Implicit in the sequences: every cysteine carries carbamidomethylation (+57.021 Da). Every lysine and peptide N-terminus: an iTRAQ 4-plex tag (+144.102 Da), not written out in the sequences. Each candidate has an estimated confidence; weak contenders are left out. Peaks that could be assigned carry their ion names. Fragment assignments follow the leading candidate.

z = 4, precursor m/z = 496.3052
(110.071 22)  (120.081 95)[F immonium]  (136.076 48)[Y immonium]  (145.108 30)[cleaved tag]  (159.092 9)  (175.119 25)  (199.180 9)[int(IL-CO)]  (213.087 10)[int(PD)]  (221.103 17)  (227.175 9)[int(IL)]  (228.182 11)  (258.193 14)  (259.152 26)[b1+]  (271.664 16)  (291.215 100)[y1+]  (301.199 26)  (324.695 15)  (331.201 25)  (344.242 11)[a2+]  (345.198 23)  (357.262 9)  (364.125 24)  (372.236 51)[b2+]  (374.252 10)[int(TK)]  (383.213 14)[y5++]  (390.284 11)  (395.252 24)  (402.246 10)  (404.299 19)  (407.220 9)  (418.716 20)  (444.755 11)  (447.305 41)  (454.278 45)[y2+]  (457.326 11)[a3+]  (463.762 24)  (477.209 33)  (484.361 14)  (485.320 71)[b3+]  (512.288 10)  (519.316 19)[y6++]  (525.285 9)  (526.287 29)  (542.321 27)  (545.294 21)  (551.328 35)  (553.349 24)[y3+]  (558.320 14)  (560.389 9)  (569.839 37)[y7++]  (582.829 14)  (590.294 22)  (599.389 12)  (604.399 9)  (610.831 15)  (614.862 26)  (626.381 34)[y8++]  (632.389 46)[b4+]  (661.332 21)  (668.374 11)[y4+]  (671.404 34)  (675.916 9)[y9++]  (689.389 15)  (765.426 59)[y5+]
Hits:
1) NILFVITKPDVYK (prob. 99%)
Chemical formula: C87[13C]9H156N19[15N]3O22 | Calculated monoisotopic mass: 1981.1978 Da | Error: -3.1 ppm | Matched intensity: 50% | Bond coverage: 12 of 12 | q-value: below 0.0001 | From protein: Nascent polypeptide-associated complex subunit alpha (Naca, Q60817) | Taxon: Mus musculus | Neutral mass: 1981.192 Da

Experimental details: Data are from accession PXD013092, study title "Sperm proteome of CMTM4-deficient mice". The sample is from Mus musculus. Conditions of this sample: material: sperm; itraq mix: Cmtm4 knockout and wild type. Enzyme used for proteolysis: trypsin. MS/MS acquired on Q Exactive.